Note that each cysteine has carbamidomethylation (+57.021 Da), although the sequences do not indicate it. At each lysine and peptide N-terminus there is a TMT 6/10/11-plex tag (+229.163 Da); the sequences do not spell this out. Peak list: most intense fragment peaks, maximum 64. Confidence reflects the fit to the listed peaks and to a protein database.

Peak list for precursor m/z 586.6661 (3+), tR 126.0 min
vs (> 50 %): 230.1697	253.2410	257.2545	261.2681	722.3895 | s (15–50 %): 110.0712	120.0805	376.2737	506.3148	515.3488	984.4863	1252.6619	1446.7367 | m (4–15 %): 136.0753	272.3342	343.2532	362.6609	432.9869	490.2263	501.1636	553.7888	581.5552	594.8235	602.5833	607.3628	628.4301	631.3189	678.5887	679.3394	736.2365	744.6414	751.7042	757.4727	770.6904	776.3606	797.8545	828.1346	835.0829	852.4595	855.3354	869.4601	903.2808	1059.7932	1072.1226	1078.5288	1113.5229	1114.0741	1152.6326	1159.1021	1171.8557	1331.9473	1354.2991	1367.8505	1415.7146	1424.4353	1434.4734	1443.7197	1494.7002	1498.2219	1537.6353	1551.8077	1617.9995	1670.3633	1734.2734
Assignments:
376.27: y1+
1252.66: y8+
343.25: b1+
506.31: b2+
607.36: b3+
722.39: b4+
869.46: b5+
984.49: b6+
1113.52: b7+
515.35: y2-NH3+
628.43: y3-NH3+
757.47: y4-NH3+
120.08: imm. F
136.08: imm. Y
230.17: cleaved tag
Best match: IYTDFDEIRK, high, 99%
Modified residues: only the fixed ones
Molecular formula: C75[13C]8H130N16[15N]2O23
Monoisotopic mass: 1756.9765 Da
Mass error: -0.0 ppm
Share of listed intensity explained: 32%
Bond coverage: 8 of 9
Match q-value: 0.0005
Order not shown by the fragments: I8-R9

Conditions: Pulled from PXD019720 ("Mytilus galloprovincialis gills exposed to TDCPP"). Species: Mytilus galloprovincialis. Conditions of this sample: run type: fraction series; material: gills; mixed conditions: control, solvent control (acetone) and TDCPP 10 µg/L at 7 and 28 days; extract: high pH reversed-phase peptide fraction; fraction: fraction 5. Cleavage enzyme: trypsin. For these measurements the instrument was LTQ Orbitrap Elite.